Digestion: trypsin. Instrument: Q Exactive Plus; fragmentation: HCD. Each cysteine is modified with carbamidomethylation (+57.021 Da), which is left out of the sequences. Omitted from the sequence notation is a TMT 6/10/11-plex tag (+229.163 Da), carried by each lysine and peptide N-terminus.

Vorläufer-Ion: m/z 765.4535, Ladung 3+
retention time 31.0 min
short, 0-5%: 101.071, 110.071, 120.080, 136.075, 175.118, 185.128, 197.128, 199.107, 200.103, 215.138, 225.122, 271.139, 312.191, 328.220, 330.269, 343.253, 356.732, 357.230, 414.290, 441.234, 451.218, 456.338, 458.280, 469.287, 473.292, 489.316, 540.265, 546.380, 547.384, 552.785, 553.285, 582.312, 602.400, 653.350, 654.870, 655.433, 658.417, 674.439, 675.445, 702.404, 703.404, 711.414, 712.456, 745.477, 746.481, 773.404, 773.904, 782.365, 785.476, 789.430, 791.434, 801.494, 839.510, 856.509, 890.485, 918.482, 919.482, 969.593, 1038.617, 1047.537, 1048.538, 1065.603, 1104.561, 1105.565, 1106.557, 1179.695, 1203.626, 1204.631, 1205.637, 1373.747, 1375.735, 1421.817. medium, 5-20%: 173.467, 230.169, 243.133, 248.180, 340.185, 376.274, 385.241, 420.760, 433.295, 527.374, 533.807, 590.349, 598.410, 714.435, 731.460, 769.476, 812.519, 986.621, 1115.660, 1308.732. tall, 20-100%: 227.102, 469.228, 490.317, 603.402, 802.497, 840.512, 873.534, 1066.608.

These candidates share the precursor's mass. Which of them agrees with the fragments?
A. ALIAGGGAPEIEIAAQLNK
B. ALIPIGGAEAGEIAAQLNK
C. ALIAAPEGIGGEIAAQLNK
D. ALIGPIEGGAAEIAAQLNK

Answer: A

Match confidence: almost certain
What each peak is:
- immonium Q, 101.07
- IA internal, 185.13
- PE-CO internal, 199.11
- AQ internal, 200.10
- EI-CO internal, 215.14
- EI-H2O internal, 225.12
- PE internal, 227.10
- whole tag, 230.17
- EI internal, 243.13
- AAQ internal, 271.14
- PEI internal, 340.19
- y1, 376.27
- b2, 414.29
- PEIE internal, 469.23
- y2-NH3, 473.29
- y2, 490.32
- b3, 527.37
- PEIEI internal, 582.31
- b4, 598.41
- y3, 603.40
- PEIEIA internal, 653.35
- b5, 655.43
- b6, 712.46
- y4-NH3, 714.44
- y4, 731.46
- b7, 769.48
- y5-NH3, 785.48
- y5, 802.50
- a8, 812.52
- b8, 840.51
- y6-NH3, 856.51
- y6, 873.53
- y7-NH3, 969.59
- y7, 986.62
- a10, 1038.62
- b10, 1066.61
- y8, 1115.66
- b11, 1179.70
- b12, 1308.73
- b13, 1421.82